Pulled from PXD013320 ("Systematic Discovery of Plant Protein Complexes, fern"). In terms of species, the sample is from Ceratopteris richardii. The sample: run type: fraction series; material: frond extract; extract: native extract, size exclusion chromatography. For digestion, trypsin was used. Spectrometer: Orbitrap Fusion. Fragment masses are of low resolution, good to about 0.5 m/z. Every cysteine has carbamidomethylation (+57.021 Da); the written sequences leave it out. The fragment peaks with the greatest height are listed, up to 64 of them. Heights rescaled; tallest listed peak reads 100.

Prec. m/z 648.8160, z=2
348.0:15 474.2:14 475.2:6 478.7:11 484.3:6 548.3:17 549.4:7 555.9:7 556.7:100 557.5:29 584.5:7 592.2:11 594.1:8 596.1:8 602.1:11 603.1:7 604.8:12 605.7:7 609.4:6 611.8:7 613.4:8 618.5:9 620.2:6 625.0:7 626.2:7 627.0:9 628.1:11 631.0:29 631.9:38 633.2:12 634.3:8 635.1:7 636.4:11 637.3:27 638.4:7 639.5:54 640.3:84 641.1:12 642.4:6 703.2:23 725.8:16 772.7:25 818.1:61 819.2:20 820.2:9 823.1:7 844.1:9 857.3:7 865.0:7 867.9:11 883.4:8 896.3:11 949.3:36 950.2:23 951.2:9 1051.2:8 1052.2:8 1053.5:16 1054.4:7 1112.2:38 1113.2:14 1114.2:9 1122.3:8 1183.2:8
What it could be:
  IAYMDTQDIAR: confident
Molecular formula: C55H89N15O19S; Calculated mass: 1295.6180 Da; Matched intensity: 44%; Source protein: NmrA-like domain-containing protein (KP509_07G004000, A0A8T2UFE5); Residues: 262-272; Order not shown by the fragments: D8-I9
Identified fragments:
556.7,y9 2+
818.1,y7
639.5,parent-H2O 2+
1112.2,y9
949.3,y8
950.2,y8 M+1
703.2,y6
819.2,y7 M+1
348.0,b3
1113.2,y9 M+1
474.2,y4
592.2,y10 2+
602.1,y5
594.1,b5
1122.3,b10
1183.2,y10
1051.2,b9
823.1,b7